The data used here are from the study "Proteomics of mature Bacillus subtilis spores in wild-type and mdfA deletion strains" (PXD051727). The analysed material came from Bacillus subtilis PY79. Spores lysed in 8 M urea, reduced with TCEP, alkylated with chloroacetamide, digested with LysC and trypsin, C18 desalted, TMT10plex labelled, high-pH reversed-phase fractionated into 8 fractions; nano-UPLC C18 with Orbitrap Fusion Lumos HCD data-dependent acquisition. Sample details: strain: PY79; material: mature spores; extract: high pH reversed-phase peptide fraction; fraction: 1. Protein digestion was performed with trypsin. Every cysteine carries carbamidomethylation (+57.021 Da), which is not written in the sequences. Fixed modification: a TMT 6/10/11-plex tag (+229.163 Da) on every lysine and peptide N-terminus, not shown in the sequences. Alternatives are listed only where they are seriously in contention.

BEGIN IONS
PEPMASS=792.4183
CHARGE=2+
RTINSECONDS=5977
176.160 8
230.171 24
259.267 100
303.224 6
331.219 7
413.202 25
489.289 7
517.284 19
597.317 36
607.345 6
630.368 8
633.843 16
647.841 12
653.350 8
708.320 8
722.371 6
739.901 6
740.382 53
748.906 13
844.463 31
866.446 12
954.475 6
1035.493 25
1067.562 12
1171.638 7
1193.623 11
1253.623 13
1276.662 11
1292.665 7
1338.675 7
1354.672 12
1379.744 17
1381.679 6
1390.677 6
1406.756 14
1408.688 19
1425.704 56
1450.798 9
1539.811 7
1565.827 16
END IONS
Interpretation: TGEIVDVIDTIAS and a sodium ion in place of a proton (+21.982 Da), position not fixed by the fragments (possible, 40%)
Measured neutral mass: 1582.822 Da
Fragment matches:
cleaved tag: 230.17
a1: 303.22
b1: 331.22
a3: 489.29
b3: 517.28
b4: 630.37
y7-H2O: 722.37
y7: 740.38
b6: 844.46
y9: 954.48
y10: 1067.56
b9: 1193.62
y12: 1253.62
b10-H2O: 1276.66